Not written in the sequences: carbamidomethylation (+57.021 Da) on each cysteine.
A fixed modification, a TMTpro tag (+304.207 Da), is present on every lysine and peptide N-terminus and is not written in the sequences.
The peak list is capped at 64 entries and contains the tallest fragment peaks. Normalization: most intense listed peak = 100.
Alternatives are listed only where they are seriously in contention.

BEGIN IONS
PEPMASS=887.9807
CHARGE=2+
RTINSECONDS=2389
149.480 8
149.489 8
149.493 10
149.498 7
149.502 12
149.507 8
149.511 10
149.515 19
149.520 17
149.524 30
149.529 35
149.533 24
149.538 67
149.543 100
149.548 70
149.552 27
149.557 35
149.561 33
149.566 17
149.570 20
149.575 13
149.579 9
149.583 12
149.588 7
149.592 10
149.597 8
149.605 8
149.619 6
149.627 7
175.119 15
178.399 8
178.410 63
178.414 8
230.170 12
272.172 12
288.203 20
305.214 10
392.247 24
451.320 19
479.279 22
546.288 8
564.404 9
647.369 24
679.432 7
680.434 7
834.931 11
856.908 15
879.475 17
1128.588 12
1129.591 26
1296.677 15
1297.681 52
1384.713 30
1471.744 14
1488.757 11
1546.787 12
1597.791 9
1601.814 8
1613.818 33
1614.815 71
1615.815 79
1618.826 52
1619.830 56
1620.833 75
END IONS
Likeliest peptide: SSPAPLTAAEEELR, favoured
Neutral mass: 1773.947 Da
Peak annotations: y(1) = 175.119 | y(2) = 288.203 | tag ion = 305.214 | b(1) = 392.247 | b(2) = 479.279 | y(4) = 546.288 | b(4) = 647.369 | y(10) = 1128.588 | y(12) = 1296.677

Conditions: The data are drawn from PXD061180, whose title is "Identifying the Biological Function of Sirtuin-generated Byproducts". The sample was taken from Homo sapiens. Digestion of the proteins employed trypsin. These are HCD spectra acquired on Orbitrap Fusion Lumos.